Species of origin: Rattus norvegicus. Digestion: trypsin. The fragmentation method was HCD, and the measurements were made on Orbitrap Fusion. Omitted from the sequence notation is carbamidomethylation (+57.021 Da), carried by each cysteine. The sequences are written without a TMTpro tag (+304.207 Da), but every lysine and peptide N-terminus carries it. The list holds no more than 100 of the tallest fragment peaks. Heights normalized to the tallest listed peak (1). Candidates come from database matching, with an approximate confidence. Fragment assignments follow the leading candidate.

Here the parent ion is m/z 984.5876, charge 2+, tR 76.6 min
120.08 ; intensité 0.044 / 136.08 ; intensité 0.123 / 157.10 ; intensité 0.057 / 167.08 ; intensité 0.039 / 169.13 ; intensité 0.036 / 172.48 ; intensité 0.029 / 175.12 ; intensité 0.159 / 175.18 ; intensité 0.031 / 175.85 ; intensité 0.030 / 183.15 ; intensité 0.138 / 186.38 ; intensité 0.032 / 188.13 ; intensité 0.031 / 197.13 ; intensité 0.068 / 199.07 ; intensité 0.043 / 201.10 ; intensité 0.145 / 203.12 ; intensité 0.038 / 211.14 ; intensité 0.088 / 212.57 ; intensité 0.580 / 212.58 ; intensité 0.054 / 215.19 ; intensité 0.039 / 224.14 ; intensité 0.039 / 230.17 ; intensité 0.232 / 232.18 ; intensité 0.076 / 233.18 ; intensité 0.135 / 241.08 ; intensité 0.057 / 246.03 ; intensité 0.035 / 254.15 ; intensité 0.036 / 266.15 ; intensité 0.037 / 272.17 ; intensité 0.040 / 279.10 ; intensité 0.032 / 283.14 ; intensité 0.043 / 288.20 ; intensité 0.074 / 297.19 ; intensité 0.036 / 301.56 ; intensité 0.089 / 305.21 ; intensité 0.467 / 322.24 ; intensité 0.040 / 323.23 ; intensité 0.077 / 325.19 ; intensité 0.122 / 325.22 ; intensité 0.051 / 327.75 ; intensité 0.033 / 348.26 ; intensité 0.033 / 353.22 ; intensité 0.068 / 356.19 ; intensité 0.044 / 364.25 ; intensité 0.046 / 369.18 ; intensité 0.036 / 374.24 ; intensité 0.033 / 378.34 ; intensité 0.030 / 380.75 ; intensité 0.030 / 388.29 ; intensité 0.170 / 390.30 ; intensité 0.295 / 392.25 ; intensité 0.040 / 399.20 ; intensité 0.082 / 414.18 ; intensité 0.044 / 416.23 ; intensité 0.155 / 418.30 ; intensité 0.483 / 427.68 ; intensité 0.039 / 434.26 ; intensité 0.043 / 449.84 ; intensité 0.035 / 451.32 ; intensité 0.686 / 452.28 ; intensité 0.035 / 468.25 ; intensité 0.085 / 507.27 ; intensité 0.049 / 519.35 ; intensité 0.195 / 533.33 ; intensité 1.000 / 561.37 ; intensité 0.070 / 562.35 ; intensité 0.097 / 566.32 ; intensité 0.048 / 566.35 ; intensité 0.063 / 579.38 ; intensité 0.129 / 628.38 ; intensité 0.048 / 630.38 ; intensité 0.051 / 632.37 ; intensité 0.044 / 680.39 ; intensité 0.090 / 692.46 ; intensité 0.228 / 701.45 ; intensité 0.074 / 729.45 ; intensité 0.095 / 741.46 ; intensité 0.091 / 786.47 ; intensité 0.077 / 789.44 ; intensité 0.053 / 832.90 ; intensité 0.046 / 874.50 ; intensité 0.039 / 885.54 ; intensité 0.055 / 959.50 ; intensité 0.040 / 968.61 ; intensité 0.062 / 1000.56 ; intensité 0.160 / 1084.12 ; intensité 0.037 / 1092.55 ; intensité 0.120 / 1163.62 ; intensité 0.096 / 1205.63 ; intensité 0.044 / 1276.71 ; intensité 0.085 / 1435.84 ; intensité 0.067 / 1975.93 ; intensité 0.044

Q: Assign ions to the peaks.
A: 451.32 is y1 +K, 579.38 is y2 +Q, 692.46 is y3 +L, 968.61 is y5 +YI, 1435.84 is y10, 418.30 is b1 +I, 533.33 is b2 +D, 630.38 is b3 +P, 729.45 is b4 +V, 786.47 is b5 +G, 885.54 is b6 +V, 1000.56 is b7 +D, 1163.62 is b8 +Y, 1276.71 is b9 +I, 561.37 is y2-H2O, 562.35 is y2-NH3, 390.30 is a1, 701.45 is a4, 157.10 is int. VG, 169.13 is int. PV-CO, 197.13 is int. PV, 254.15 is int. PVG, 279.10 is int. DY, 353.22 is int. PVGV, 369.18 is int. DPVG, 468.25 is int. PVGVD, 136.08 is immonium Y, 305.21 is tag ion

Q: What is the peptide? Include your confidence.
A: IDPVGVDYILQK (prob. 99%)

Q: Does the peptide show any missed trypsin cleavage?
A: Zero missed sites.

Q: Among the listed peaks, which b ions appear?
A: b1, b2, b3, b4, b5, b6, b7, b8 and b9.

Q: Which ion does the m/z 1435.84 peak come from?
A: Ion: y10. m/z: 1435.84. Corresponds to the last 10 residues (PVGVDYILQK), charge 1+.